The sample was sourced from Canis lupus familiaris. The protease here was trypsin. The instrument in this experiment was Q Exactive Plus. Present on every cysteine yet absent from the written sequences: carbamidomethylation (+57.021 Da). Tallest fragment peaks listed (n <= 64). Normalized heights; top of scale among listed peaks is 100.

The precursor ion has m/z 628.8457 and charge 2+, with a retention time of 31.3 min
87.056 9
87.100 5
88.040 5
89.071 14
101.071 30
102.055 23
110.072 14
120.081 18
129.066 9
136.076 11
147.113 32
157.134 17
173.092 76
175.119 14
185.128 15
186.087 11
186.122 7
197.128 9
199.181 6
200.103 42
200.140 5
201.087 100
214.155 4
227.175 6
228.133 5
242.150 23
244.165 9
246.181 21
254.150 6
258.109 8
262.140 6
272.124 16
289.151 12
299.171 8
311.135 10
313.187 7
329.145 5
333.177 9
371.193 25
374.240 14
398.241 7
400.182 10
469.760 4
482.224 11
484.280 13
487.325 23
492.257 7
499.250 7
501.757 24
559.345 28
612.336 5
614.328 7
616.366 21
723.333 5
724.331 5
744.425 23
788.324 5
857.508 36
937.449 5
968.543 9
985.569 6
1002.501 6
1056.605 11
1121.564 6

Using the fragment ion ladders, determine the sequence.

In neutral form, the 2+ precursor at m/z 628.8457 has a mass of 1255.677 Da.

y series read C-terminus first; origin at water plus a proton (19.018):
y1 147.113: +128.095 = K
y2 246.181: +99.068 = V
y3 374.240: +128.059 = Q
y4 487.325: +113.085 = L/I
y5 616.366: +129.041 = E
y6 744.425: +128.059 = Q
y7 857.508: +113.083 = L/I
y8 985.569: +128.061 = Q
y9 1056.605: +71.036 = A
Mass difference, last y ion to MH+: 200.08 = a mass that would fit A + E

b fragments, read from the N-terminus, starting with one proton (1.007):
b2 201.087: +200.080 = a mass that would fit A + E
b3 272.124: +71.037 = A
b4 400.182: +128.058 = Q

From these steps alone: [200.080 Da]AQLQELQVK. Read L as L or I.

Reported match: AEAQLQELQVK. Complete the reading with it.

Gap 200.080 -> AE (200.080)
Total: 1255.677 Da calculated, 1255.677 Da from the precursor.

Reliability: very high
Matched peaks:
m/z 147.113: y1
m/z 246.181: y2
m/z 374.240: y3
m/z 487.325: y4
m/z 616.366: y5
m/z 744.425: y6
m/z 857.508: y7
m/z 985.569: y8
m/z 1056.605: y9
m/z 201.087: b2
m/z 272.124: b3
m/z 400.182: b4
m/z 968.543: y8-NH3
m/z 484.280: y8-H2O++
m/z 173.092: a2
m/z 200.103: internal-AQ
m/z 200.140: internal-QV-CO
m/z 214.155: internal-QL-CO
m/z 228.133: internal-QV
m/z 242.150: internal-QL
m/z 258.109: internal-QE
m/z 311.135: internal-EAQ-H2O
m/z 313.187: internal-AQL
m/z 329.145: internal-EAQ
m/z 371.193: internal-LQE
m/z 499.250: internal-QLQE
m/z 101.071: imm Q
m/z 102.055: imm E